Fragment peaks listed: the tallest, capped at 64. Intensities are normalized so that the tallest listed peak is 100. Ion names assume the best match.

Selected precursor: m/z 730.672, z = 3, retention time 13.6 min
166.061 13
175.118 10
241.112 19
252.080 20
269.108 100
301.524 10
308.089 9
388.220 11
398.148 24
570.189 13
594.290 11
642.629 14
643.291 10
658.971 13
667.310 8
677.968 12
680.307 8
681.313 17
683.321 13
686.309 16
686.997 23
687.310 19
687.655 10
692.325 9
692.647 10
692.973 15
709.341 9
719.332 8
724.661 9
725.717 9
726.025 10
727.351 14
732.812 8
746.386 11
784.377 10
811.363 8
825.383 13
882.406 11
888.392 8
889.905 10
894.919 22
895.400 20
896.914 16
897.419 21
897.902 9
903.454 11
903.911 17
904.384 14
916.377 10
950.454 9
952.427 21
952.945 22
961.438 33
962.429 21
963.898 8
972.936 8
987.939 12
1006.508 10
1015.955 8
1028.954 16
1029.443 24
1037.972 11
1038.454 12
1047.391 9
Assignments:
* 727.351 = y8
* 746.386 = y15++
* 896.914 = y18++
* 961.438 = y19++
* 269.108 = b2
* 398.148 = b3
* 570.189 = b5
* 1047.391 = b10
* 1037.972 = b20++
* 709.341 = y8-H2O
* 888.392 = y18-NH3++
* 952.427 = y19-H2O++
* 952.945 = y19-NH3++
* 1028.954 = b20-H2O++
* 1029.443 = b20-NH3++
* 241.112 = a2
* 724.661 = precursor-H2O+++
* 897.419 = y18++ M+1
Possible sequences:
- MHEGDEGPGHHHK(me)PGLGEGTP: 35%
- none of these: 65%

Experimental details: Sample: Homo sapiens. Sample conditions: material: kidney biopsy, formalin-fixed paraffin-embedded; clinical group: focal segmental glomerulosclerosis (children). Peptides were produced with trypsin as the protease. Acquisition: HCD on Q Exactive HF.